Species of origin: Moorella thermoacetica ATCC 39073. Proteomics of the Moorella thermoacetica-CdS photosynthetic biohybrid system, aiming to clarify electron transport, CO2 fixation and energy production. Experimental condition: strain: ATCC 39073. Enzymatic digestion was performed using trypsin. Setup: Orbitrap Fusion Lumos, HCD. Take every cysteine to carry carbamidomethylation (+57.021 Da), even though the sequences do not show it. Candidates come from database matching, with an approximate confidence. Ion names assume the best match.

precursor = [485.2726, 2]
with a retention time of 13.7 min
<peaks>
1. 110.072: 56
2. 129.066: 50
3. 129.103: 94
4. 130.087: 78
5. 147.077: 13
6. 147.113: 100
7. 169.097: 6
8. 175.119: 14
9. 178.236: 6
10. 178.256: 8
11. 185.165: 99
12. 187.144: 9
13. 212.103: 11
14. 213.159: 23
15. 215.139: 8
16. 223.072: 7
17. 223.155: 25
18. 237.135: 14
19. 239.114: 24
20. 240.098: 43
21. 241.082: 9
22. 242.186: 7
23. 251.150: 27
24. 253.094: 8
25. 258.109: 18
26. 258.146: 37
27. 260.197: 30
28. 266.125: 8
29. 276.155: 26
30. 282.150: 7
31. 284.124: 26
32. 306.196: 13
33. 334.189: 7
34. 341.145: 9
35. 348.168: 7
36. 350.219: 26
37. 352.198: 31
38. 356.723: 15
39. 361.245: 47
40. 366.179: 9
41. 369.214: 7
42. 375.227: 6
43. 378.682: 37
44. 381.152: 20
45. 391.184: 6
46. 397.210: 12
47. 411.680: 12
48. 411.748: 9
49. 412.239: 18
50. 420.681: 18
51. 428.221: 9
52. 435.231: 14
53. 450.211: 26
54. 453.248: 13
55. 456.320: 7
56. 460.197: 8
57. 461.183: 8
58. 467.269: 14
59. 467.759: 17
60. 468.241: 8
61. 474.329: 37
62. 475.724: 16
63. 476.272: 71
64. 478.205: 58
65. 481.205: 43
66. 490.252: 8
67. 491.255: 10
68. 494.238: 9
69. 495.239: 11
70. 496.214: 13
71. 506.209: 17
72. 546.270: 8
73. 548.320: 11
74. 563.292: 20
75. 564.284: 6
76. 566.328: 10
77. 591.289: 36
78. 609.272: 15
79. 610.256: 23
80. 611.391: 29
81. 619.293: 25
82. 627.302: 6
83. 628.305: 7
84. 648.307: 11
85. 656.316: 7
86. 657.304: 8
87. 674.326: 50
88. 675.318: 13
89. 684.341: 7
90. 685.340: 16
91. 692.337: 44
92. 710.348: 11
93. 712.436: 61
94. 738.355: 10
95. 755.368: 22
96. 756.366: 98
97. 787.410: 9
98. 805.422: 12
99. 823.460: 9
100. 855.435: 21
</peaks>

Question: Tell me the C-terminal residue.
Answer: The residue is lysine (K).

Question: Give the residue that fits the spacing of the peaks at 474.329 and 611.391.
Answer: The peaks are 137.062 apart, matching histidine (H) with residue mass 137.059.

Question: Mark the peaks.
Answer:
110.072  H immonium
129.103  y1-H2O
130.087  y1-NH3
147.113  y1
240.098  b2-H2O
241.082  b2-NH3
242.186  y2-H2O
258.109  b2
260.197  y2
306.196  y5²⁺
334.189  int(THI-H2O)
341.145  b3-H2O
352.198  int(THI)
356.723  y6²⁺
361.245  y3
411.748  y7-H2O²⁺
412.239  y7-NH3²⁺
453.248  int(THIT)
456.320  y4-H2O
474.329  y4
476.272  precursor-H2O²⁺
478.205  b4-H2O
496.214  b4
591.289  b5-H2O
611.391  y5
692.337  b6-H2O
710.348  b6
712.436  y6
805.422  b7-H2O

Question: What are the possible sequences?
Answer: {"EQTHITLK": 0.99}
Looks chimeric with: IVHIDDEK (2+, m/z 484.75): b2 213.159, y2 276.155, b3 350.219, y3 391.184, y4 506.209, y5 619.293